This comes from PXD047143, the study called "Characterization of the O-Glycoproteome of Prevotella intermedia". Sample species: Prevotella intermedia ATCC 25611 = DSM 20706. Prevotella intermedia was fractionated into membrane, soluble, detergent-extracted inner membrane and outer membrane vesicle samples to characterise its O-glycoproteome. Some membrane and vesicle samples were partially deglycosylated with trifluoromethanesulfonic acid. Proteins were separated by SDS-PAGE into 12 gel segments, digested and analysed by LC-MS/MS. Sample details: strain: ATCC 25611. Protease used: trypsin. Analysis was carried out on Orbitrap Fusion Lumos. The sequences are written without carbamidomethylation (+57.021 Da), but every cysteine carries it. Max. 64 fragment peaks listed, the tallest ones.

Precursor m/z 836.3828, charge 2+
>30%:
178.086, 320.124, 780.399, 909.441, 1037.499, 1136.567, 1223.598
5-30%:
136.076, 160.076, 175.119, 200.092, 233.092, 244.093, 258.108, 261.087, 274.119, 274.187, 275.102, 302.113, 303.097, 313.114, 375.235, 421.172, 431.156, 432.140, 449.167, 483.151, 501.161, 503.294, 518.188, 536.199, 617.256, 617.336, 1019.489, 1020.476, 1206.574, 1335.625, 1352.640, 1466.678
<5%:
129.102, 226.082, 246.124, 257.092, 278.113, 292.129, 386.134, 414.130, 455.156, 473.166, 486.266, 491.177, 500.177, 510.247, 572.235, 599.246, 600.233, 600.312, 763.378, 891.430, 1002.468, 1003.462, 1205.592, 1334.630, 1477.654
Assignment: [Acetyl]-YNESVQEYNQTVR (0.65); alternatively other (0.35)
Measured neutral mass: 1670.751 Da
Identified fragments: 175.119 -> y1 +R; 274.187 -> y2 +V; 375.235 -> y3 +T; 503.294 -> y4 +Q; 617.336 -> y5 +N; 780.399 -> y6 +Y; 909.441 -> y7 +E; 1037.499 -> y8 +Q; 1136.567 -> y9 +V; 1223.598 -> y10 +S; 1352.640 -> y11 +E; 1466.678 -> y12 +N; 320.124 -> b2 +[Acetyl]-YN; 449.167 -> b3 +E; 536.199 -> b4 +S; 486.266 -> y4-NH3; 600.312 -> y5-NH3; 763.378 -> y6-NH3; 891.430 -> y7-H2O; 1019.489 -> y8-H2O; 1020.476 -> y8-NH3; 510.247 -> y8-H2O 2+; 1205.592 -> y10-H2O; 1206.574 -> y10-NH3; 1334.630 -> y11-H2O; 1335.625 -> y11-NH3; 302.113 -> b2-H2O; 303.097 -> b2-NH3; 431.156 -> b3-H2O; 432.140 -> b3-NH3; 518.188 -> b4-H2O; 617.256 -> b5-H2O; 178.086 -> a1; 292.129 -> a2; 421.172 -> a3; 226.082 -> internal NE-H2O; 244.093 -> internal NE; 258.108 -> internal QE; 278.113 -> internal YN; 136.076 -> imm. Y